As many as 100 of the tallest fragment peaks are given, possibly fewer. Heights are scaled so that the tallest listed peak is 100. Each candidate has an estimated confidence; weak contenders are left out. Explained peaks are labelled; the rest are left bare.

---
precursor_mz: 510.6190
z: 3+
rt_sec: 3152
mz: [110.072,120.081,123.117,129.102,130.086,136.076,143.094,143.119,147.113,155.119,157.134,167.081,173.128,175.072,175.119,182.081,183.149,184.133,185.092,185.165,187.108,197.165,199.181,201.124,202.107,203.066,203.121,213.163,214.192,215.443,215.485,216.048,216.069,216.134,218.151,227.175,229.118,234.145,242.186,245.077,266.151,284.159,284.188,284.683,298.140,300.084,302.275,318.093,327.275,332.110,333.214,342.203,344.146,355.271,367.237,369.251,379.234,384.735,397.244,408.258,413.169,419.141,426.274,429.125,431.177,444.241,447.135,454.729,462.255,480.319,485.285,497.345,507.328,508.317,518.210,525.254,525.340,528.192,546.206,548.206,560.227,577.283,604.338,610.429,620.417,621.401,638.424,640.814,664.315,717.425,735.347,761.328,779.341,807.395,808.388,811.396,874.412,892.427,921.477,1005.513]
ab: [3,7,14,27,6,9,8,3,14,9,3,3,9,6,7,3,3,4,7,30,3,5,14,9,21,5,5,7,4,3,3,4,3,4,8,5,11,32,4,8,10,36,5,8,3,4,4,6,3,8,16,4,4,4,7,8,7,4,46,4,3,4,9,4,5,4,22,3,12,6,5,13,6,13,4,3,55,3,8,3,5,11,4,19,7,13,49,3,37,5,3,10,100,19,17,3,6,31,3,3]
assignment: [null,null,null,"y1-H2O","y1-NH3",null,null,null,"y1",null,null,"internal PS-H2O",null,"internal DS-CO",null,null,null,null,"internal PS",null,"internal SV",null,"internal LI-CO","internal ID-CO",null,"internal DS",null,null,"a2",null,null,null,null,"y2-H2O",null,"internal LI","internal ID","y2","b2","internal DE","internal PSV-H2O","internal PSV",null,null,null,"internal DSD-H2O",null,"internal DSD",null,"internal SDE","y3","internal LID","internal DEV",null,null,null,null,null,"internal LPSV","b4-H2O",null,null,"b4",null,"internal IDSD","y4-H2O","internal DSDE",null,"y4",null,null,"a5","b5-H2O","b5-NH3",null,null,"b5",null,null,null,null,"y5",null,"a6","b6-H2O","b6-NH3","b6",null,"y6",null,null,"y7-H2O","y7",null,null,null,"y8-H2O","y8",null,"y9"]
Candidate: KLPSVLIDSDEVSK
Assignment confidence: 0.99
PTMs: none
Monoisotopic mass: 1528.8348 Da
Precursor error: +0.2 ppm
Matched intensity: 69%
Protein match: Proteasome alpha-type subunits domain-containing protein (Esi_0363_0007, D7FZD1)
Protein's organism: Ectocarpus siliculosus
Observed mass: 1528.835 Da

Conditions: organism=Ectocarpus siliculosus. The study surveys histone post-translational modifications in the brown alga Ectocarpus by mass spectrometry of gel-purified histones. It combines this census with ChIP-seq and RNA-seq of sporophyte and gametophyte generations to relate histone marks to generation-biased gene expression. The deposited runs are identification runs. Recorded for this sample: strain: Ec32; material: histones from isolated nuclei; extract: acid-extracted histones, SDS-PAGE gel band, protease digest. Digestion: trypsin. Fragmentation by HCD; spectra measured on Q Exactive HF-X.